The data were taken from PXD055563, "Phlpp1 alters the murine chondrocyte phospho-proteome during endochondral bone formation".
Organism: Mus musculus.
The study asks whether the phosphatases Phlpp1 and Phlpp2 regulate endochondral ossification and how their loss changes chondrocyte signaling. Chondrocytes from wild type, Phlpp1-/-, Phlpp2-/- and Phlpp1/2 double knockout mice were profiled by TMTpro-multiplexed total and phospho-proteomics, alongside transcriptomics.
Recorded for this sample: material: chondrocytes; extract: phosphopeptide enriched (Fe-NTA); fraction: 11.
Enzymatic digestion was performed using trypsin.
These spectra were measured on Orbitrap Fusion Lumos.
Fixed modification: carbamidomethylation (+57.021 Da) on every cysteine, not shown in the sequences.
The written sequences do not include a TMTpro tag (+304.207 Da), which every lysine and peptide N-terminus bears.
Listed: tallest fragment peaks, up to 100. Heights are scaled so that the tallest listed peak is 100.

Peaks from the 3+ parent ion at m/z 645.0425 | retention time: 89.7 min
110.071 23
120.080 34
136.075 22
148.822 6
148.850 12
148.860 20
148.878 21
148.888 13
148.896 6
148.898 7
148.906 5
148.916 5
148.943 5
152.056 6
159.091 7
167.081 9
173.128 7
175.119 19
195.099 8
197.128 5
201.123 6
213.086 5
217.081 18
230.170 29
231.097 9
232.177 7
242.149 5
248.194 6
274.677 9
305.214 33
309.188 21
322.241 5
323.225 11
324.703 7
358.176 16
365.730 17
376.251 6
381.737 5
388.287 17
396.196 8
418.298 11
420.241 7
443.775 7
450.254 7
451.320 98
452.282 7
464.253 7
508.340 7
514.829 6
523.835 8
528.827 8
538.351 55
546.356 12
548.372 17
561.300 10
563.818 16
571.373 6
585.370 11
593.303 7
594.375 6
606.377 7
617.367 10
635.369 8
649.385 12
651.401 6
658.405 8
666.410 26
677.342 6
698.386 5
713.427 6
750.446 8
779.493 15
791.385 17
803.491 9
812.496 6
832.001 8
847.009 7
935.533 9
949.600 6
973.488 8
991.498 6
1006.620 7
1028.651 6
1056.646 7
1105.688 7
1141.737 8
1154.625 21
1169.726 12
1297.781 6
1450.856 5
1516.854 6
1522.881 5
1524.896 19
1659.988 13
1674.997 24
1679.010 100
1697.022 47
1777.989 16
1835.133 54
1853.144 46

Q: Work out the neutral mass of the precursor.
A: In daltons, 1932.106, from (m/z − 1.00728) × 3.

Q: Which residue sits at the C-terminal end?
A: Lysine, written K.

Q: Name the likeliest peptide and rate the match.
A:
- SRS[+79.9663]IVGGLLQSK: very likely

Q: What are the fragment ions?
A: y(1) 451.32; y(2) 538.35; y(3) 666.41; y(4) 779.49; y(6) 949.60; y(7) 1006.62; y(8) 1105.69; b(2)(2+) 274.68; b(3)(2+) 358.18; b(5)(2+) 464.25; b(8) 1154.63; b(10)(2+) 698.39; y(3)-NH3 649.39; y(3)-H2O(2+) 324.70; y(4)-NH3(2+) 381.74; b(3)-H3PO4 617.37; b(3)-H3PO4(2+) 309.19; b(4)-H3PO4(2+) 365.73; b(6)-H3PO4(2+) 443.78; b(8)-H3PO4 1056.65; b(8)-H3PO4(2+) 528.83; b(9)-H3PO4 1169.73; b(9)-H3PO4(2+) 585.37; b(10)-H3PO4 1297.78; whole tag 305.21